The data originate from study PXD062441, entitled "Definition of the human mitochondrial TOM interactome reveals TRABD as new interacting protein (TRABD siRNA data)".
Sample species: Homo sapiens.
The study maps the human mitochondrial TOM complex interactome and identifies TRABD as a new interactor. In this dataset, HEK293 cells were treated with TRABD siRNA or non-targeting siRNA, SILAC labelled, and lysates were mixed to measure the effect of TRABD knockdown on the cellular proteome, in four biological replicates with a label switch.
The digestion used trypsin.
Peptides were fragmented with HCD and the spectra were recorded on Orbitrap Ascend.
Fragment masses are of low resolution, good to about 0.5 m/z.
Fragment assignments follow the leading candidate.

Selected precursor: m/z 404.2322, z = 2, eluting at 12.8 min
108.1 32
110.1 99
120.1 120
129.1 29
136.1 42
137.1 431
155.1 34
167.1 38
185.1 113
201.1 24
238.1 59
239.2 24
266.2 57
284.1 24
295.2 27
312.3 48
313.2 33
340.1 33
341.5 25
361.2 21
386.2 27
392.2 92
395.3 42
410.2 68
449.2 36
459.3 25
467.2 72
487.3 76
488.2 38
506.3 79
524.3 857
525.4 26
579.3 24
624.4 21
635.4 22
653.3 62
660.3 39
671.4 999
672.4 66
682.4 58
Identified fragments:
y1: 185.1
y4: 410.2
y6: 524.3
y7: 671.4
b2: 284.1
y1-H2O: 167.1
y2-H2O: 238.1
y3-H2O: 295.2
y4-H2O: 392.2
y5-H2O: 449.2
y6-H2O: 506.3
y7-H2O: 653.3
b2-H2O: 266.2
parent-H2O++: 395.3
imm. F: 120.1
y6 M+1: 525.4
y7 M+1: 672.4
ID: K[+8.0142]FGGPGAR[+10.0083]
Chance of being right: 0.99
Mods: a heavy SILAC label on K1 and a heavy SILAC label on R8; Monoisotopic mass: 806.4518 Da; Organism: Homo sapiens; Precursor neutral mass: 806.450 Da; Order not shown by the fragments: P5-A7